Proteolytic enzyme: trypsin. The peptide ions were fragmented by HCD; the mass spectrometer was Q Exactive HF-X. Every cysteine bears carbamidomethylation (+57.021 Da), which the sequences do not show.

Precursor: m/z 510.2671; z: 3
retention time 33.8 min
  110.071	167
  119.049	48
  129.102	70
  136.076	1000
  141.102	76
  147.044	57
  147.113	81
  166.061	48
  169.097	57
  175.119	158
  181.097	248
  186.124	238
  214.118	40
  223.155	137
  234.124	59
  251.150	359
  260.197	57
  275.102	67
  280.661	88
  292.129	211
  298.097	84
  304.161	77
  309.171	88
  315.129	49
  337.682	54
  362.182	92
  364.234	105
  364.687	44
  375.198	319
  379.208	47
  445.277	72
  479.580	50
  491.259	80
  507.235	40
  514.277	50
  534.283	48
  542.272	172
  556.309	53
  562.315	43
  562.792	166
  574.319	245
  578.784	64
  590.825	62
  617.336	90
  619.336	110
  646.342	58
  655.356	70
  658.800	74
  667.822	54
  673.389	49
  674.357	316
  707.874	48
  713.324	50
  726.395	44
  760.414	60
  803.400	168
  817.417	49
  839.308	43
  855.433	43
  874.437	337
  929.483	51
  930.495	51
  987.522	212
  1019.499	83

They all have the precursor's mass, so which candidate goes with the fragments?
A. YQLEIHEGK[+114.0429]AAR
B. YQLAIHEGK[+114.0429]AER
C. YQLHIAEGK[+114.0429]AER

C: YQLHIAEGK[+114.0429]AER.

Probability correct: 99%
Assignments: 110.071 = Imm-H | 136.076 = Imm-Y | 175.119 = y1 | 223.155 = internal-LH-CO | 251.150 = internal-LH | 275.102 = b2-NH3 | 292.129 = b2 | 304.161 = y2 | 309.171 = y4^2 | 337.682 = y5^2 | 364.234 = internal-LHI | 375.198 = y3 | 379.208 = internal-QLH | 514.277 = a4 | 542.272 = b4 | 562.792 = y9^2 | 617.336 = y4 | 619.336 = y10^2 | 655.356 = b5 | 674.357 = y5 | 726.395 = b6 | 803.400 = y6 | 855.433 = b7 | 874.437 = y7 | 987.522 = y8
Likely interfering peptide: NVCHGSDSVENALK (3+), giving 147.113 = y1 | 214.118 = b2 | 260.197 = y2 | 445.277 = y4 | 574.319 = y5 | 673.389 = y6 | 1019.499 = y10